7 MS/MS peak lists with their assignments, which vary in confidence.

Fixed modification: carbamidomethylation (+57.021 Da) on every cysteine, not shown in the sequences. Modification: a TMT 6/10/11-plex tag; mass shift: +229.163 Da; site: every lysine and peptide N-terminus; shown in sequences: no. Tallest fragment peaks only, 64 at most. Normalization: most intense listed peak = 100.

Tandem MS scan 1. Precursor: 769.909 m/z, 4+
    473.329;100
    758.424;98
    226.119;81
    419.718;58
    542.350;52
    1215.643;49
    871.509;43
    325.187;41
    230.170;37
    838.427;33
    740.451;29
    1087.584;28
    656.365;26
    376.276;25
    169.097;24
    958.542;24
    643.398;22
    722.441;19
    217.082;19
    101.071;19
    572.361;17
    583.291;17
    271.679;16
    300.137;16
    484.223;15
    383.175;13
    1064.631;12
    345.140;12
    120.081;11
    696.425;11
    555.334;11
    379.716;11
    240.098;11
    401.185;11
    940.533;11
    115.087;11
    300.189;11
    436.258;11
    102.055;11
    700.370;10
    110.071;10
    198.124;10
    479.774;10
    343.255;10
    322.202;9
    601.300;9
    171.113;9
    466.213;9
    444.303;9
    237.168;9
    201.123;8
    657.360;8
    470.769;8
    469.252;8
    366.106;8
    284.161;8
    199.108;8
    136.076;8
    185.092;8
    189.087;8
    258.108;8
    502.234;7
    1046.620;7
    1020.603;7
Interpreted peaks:
y1	376.28
y2	473.33
y2++	237.17
y5	838.43
y5++	419.72
y6++	469.25
b1	343.26
b2	444.30
b3	572.36
b4	643.40
b5	758.42
b6	871.51
b7	958.54
b8	1087.58
b9	1215.64
y3-H3PO4	542.35
y3-H3PO4++	271.68
y4-H3PO4++	322.20
y5-H3PO4	740.45
y8-H3PO4	1064.63
b3-NH3	555.33
b7-H2O	940.53
internal PA	169.10
internal PT-CO	171.11
internal SE-CO	189.09
internal QP-CO	198.12
internal PT	199.11
internal IS	201.12
internal SE	217.08
internal QP	226.12
internal EQ-H2O	240.10
internal EQ	258.11
internal PAM	300.14
internal TVV	300.19
internal VPQ	325.19
internal SEQ	345.14
internal PTS[Phospho]	366.11
internal PAMT	401.19
internal PAMTT	502.23
internal PAMTTV	601.30
immonium Q	101.07
immonium E	102.06
tag ion	230.17
Potential peptides:
- LTQADISEQPAMTTVVPQVPTS[Phospho]PK (very strong, 99%)
PTMs: phosphorylation on S22 | Elemental formula: C126[13C]8H225N30[15N]2O45PS

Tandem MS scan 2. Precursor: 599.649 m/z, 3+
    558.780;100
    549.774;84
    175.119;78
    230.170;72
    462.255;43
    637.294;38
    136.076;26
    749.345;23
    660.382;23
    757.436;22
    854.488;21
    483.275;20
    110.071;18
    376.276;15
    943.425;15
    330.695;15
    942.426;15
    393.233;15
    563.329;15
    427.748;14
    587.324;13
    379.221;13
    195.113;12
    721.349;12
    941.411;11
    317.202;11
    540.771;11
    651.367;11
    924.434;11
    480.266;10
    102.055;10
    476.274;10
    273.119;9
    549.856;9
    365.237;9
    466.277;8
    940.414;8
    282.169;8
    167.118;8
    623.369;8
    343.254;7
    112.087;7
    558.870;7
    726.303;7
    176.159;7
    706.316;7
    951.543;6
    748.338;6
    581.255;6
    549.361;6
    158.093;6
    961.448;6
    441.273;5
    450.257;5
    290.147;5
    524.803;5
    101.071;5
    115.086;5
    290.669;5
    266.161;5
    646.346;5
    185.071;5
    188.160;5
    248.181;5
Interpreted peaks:
y1	175.12
y4	466.28
y5	563.33
y5++	282.17
y6	660.38
y6++	330.70
y7	757.44
y7++	379.22
y8	854.49
y8++	427.75
y9	951.54
y9++	476.27
y10++	524.80
b1	317.20
b3	581.26
b5	749.35
y1-NH3	158.09
b3-H3PO4	483.28
b5-H3PO4	651.37
a5	721.35
immonium R-NH3	112.09
tag ion	230.17
Potential peptides:
- SPS[Phospho]PAPPPPPPPPPR (very strong, 98%)
PTMs: phosphorylation on S3 | Elemental formula: C78[13C]4H127N19[15N]O23P

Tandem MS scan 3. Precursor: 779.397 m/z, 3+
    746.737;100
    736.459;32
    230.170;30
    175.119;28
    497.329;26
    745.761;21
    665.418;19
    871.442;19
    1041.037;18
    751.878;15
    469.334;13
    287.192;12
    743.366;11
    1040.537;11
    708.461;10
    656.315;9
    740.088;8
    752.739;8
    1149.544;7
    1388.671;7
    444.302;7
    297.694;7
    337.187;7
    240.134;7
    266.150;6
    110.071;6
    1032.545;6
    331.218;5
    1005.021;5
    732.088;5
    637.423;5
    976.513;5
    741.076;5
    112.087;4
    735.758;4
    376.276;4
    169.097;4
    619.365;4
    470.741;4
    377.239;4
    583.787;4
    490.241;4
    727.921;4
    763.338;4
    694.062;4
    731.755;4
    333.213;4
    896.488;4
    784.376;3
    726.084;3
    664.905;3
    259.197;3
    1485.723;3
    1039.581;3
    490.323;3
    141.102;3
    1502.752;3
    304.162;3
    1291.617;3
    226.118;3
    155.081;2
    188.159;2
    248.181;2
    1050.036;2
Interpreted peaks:
y1	175.12
y2	304.16
y3	490.24
b1	287.19
b3	497.33
b5	665.42
b6	736.46
b13++	727.92
y5-H3PO4	656.32
y6-H3PO4	784.38
y7-H3PO4++	470.74
y9-H3PO4++	583.79
y13-H3PO4	1502.75
y13-H3PO4++	751.88
y16-H3PO4++	871.44
y18-H3PO4++	976.51
b18-H3PO4++	1032.55
a1	259.20
a3	469.33
a5	637.42
a6	708.46
p-H3PO4+++	746.74
internal PA-CO	141.10
internal PA	169.10
internal QP	226.12
internal PAA	240.13
internal APP	266.15
internal PAAP	337.19
immonium R-NH3	112.09
tag ion	230.17
Potential peptides:
- GPLPAAPPAAPERQPS[Phospho]WER (very strong, 99%)
PTMs: phosphorylation on S16 | Elemental formula: C99[13C]4H160N28[15N]O31P

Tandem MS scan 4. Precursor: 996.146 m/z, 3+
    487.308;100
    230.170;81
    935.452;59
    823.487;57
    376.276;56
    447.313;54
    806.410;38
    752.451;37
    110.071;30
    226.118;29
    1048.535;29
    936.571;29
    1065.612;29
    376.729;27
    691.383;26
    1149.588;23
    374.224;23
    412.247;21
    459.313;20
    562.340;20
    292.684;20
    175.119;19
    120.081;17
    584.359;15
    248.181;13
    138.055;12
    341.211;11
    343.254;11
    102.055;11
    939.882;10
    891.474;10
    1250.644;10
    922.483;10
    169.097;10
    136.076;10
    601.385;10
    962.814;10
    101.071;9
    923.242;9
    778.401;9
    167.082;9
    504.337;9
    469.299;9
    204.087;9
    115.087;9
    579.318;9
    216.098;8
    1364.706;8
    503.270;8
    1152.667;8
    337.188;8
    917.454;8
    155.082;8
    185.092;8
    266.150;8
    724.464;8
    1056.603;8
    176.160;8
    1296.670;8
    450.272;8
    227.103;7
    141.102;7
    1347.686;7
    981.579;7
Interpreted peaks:
y1	376.28
y2	447.31
y3	562.34
y4	691.38
y5	806.41
y6	935.45
y7	1048.54
y8	1149.59
b2	374.22
b3	487.31
b4	584.36
b6	752.45
b7	823.49
b8	936.57
b9	1065.61
y4-H2O++	337.19
b3-H2O	469.30
a3	459.31
internal PA-CO	141.10
internal PA	169.10
internal TN	216.10
internal PPA	266.15
internal PPAAL	450.27
internal PPAALE	579.32
immonium E	102.06
tag ion	230.17
Potential peptides:
- GSLPPAALES[Phospho]SDSTNTTIEDEDAK (very weak, 35%)
- GSLPPAALESS[Phospho]DSTNTTIEDEDAK (very weak, 30%)
- GSLPPAALESSDS[Phospho]TNTTIEDEDAK (very weak, 25%)
- GSLPPAALESSDST[Phospho]NTTIEDEDAK (very weak, 10%)

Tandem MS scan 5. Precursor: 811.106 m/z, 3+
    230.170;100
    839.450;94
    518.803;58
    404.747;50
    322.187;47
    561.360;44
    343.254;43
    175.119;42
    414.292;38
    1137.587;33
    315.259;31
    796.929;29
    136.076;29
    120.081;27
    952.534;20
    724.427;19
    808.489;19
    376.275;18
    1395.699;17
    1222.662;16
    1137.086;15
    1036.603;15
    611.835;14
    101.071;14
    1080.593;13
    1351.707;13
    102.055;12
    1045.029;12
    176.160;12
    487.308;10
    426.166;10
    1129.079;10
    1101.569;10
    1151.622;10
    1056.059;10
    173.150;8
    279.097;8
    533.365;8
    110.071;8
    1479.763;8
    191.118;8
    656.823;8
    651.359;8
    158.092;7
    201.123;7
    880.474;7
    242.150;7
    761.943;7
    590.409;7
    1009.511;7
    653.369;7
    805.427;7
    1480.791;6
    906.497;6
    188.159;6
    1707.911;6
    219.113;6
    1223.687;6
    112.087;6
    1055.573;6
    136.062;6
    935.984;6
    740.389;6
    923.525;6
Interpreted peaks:
y1	175.12
y2	322.19
y4	808.49
y4++	404.75
y6	1036.60
y6++	518.80
y7	1151.62
y8	1222.66
y8++	611.84
y9	1351.71
y10	1479.76
y10++	740.39
y11++	796.93
y14++	1009.51
y15++	1045.03
b1	343.25
b2	414.29
b3	561.36
b4	724.43
b5	839.45
b6	952.53
b7	1080.59
b10	1395.70
y1-NH3	158.09
y5-NH3	906.50
a1	315.26
a3	533.37
p-NH3+++	805.43
internal AF-CO	191.12
internal AF	219.11
internal LQ	242.15
internal YD	279.10
internal FYD	426.17
internal KE	487.31
immonium Q	101.07
immonium E	102.06
immonium R-NH3	112.09
immonium F	120.08
immonium Y	136.08
tag ion	230.17
Potential peptides:
- LAFYDLQEADLDKEFR (very strong, 99%)
PTMs: only the fixed ones | Elemental formula: C106[13C]8H173N23[15N]2O33

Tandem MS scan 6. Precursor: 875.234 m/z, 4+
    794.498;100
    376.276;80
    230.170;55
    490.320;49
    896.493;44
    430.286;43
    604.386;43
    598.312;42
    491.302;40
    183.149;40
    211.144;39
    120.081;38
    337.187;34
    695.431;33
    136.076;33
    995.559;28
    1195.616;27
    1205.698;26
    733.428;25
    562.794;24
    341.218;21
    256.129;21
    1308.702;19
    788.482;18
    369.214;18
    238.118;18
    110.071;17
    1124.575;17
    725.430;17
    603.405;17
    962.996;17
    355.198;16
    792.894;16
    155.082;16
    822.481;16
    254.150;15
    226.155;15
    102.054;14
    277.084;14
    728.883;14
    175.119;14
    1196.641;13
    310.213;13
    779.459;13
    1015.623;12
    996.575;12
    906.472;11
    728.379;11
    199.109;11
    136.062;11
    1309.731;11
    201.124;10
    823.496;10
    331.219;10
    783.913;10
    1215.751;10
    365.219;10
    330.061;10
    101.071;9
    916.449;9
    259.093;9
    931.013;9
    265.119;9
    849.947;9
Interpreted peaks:
y1	376.28
y2	491.30
y3	604.39
y4	733.43
y5	896.49
y6	995.56
y8	1205.70
b5	779.46
b8	1124.58
b8++	562.79
b9	1195.62
b9++	598.31
b10	1308.70
b11++	728.38
b12++	792.89
b15++	963.00
internal PTG-H2O	238.12
internal PTG	256.13
internal PIV	310.21
internal LNL	341.22
internal LPTG	369.21
immonium E	102.05
immonium H	110.07
immonium Y	136.08
tag ion	230.17
b11++ M+1	728.88
Potential peptides:
- HLEGLSEEAIM[Oxidation]ELNLPTGIPIVYELDK (very strong, 99%)
PTMs: oxidation on M11 | Elemental formula: C152[13C]8H259N33[15N]2O49S

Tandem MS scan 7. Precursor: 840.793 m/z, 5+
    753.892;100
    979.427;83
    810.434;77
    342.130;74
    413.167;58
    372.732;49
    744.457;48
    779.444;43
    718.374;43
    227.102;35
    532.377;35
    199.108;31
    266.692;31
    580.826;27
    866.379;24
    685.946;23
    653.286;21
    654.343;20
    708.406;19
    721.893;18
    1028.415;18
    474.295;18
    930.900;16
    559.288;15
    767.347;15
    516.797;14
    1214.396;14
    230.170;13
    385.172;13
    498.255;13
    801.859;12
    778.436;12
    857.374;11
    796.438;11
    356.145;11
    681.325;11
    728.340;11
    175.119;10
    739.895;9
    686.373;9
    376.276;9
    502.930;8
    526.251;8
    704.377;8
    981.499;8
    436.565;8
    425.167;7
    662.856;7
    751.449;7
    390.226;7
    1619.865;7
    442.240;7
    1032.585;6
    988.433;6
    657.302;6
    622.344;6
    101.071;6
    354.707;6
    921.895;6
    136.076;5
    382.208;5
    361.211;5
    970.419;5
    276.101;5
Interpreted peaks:
y1	175.12
y2	532.38
y2++	266.69
y4	744.46
y4++	372.73
y7++	559.29
y9++	681.33
y11++	767.35
y15++	1028.42
y15+++	685.95
b1	361.21
b2	474.30
b4	708.41
b4++	354.71
b5	779.44
b5++	390.23
b8	1032.59
b8++	516.80
b9++	580.83
b10++	654.34
b11++	718.37
b12++	753.89
b13	1619.87
b13++	810.43
y12-H3PO4++	801.86
y13-H3PO4++	866.38
y14-H3PO4++	930.90
y15-H3PO4++	979.43
a5	751.45
internal PE-CO	199.11
internal PE	227.10
internal QM[Oxidation]	276.10
internal PED	342.13
internal PEE	356.15
internal PGVQ	382.21
internal PEDA	413.17
internal PEDAI	526.25
internal PGVQM[Oxidation]Q	657.30
immonium Q	101.07
tag ion	230.17
Potential peptides:
- MLPHAPGVQM[Oxidation]QAIPEDAIPEES[Phospho]GDEDEEDPDKR (very strong, 99%)
PTMs: oxidation on M10 and phosphorylation on S22 | Elemental formula: C168[13C]8H278N43[15N]2O67PS2

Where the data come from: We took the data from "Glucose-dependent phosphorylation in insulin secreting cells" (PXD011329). Organism of origin: Rattus norvegicus. The peptides result from digestion with trypsin. The peptides were measured on LTQ Orbitrap Elite.